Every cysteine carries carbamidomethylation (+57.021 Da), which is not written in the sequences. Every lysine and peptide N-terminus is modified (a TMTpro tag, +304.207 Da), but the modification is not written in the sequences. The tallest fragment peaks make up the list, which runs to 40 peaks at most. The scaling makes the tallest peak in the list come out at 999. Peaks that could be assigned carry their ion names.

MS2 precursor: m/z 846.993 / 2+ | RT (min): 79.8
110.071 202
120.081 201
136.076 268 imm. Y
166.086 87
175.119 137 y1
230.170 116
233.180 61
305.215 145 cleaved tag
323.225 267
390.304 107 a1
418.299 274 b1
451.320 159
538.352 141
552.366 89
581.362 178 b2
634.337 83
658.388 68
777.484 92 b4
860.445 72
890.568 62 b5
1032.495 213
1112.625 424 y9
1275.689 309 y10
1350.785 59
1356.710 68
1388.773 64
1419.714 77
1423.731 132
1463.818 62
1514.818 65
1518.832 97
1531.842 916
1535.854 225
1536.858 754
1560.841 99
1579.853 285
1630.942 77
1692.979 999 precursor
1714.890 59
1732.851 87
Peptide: LYPVLQQCLVR
Est. probability: 99%
Also possible: none found
Mods: only the fixed ones; Intensity explained: 38%; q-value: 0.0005; Order not shown by the fragments: P3-V4, Q6-V10

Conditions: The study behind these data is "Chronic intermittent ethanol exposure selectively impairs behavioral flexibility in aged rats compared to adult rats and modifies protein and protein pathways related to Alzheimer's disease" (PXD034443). Derived from Rattus norvegicus. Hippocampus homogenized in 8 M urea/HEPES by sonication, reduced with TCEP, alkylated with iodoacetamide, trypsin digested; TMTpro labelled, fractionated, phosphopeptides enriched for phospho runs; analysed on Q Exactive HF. Sample conditions: material: hippocampus; time: young adult (8 weeks old at start); tmt mix: ethanol gavage and water gavage rats; fraction: 19. Digestion: trypsin. Which instrument? Q Exactive HF.